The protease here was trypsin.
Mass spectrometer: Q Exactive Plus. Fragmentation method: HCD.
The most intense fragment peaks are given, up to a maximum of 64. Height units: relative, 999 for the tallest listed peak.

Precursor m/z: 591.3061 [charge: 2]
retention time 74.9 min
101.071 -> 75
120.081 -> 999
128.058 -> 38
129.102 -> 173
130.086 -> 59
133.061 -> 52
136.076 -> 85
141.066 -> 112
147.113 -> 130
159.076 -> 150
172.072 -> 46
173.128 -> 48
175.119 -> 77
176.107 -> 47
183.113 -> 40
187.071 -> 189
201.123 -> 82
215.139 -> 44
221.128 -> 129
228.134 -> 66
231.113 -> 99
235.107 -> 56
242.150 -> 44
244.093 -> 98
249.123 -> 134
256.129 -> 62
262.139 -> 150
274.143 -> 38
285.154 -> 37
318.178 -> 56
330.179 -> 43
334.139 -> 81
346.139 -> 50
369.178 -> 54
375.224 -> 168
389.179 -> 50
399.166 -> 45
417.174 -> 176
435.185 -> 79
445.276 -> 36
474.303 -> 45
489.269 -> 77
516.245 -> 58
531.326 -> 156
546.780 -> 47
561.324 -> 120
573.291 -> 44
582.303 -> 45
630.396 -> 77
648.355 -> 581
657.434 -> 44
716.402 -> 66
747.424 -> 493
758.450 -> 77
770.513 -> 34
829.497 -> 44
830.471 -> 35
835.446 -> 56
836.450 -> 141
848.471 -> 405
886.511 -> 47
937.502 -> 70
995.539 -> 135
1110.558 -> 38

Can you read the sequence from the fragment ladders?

The neutral mass is 1180.598 Da for the 2+ precursor at m/z 591.3061.

y ladder, read from the C-terminal end, beginning with water plus a proton (19.018):
y1 147.113: +128.095 = K
y2 262.139: +115.026 = D
y3 375.224: +113.085 = L/I
y5 561.324: +186.100 = possibly S + V (order not shown)
y6 648.355: +87.031 = S
y7 747.424: +99.069 = V
y8 848.471: +101.047 = T
y9 995.539: +147.068 = F
y10 1110.558: +115.019 = D
Last y ion to MH+: 71.05 = A

From a start of one proton (1.007), the b ions read from the N-terminal end:
b ion 187.071: +186.064 = possibly W, or A + D, or E + G (order not shown)
b ion 334.139: +147.068 = F
b ion 435.185: +101.046 = T

Putting the steps together: ADFTVS<gap 186.100>LDK. This is not a full sequence. Any L could be I.

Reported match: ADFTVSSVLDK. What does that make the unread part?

186.100 = SV (calculated 186.100)
Its calculated mass is 1180.598 Da, and the precursor gives 1180.598.

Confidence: confident
Peak annotations: 120.081 is imm(F) | 129.102 is y_1-H2O | 130.086 is y_1-NH3 | 147.113 is y_1 | 159.076 is a_2 | 173.128 is int. TV-CO | 183.113 is int. TV-H2O | 187.071 is b_2 | 201.123 is int. TV | 221.128 is int. FT-CO | 231.113 is int. FT-H2O | 249.123 is int. FT | 262.139 is y_2 | 334.139 is b_3 | 375.224 is y_3 | 417.174 is b_4-H2O | 435.185 is b_4 | 489.269 is y_9-H2O^2 | 516.245 is b_5-H2O | 546.780 is y_10-H2O^2 | 561.324 is y_5 | 582.303 is precursor-H2O^2 | 648.355 is y_6 | 747.424 is y_7 | 848.471 is y_8 | 995.539 is y_9 | 1110.558 is y_10
Apparently also in the isolation window: VQSAAQTSLQQVGSVIR (3+), giving 175.119 is y_1 | 228.134 is b_2 | 474.303 is y_4 | 531.326 is y_5 | 630.396 is y_6 | 758.450 is y_7 | 886.511 is y_8